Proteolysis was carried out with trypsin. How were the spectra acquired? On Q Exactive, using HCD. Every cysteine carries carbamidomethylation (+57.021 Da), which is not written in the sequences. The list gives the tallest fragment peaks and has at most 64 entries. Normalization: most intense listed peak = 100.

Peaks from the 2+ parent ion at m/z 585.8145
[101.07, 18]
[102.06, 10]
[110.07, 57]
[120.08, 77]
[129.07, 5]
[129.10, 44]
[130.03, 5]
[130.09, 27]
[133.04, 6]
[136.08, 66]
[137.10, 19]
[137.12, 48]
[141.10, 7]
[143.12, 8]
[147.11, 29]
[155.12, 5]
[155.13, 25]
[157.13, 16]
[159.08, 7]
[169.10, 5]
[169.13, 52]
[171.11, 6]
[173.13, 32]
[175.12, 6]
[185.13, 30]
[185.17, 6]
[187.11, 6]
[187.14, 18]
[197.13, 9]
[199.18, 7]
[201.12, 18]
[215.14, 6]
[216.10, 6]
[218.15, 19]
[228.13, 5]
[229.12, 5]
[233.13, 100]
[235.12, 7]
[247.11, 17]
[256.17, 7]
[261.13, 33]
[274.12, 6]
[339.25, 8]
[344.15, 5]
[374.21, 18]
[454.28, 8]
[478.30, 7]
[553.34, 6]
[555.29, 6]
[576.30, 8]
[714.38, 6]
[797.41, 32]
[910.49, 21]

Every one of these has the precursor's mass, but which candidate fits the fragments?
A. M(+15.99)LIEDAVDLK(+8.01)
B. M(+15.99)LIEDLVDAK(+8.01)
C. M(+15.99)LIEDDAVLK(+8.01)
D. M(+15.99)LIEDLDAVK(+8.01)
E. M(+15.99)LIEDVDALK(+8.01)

Best fit: E
The b and y ion matches total 6 for A, 6 for B, 6 for C, 6 for D and 8 for E.

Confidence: near certain
Fragment matches: 102.06 = Imm-E; 137.12 = y1-H2O; 155.13 = y1; 197.13 = b2-CH4SO; 233.13 = a2; 261.13 = b2; 339.25 = y3; 344.15 = int(EDV); 374.21 = b3; 454.28 = y4; 553.34 = y5; 797.41 = y7; 910.49 = y8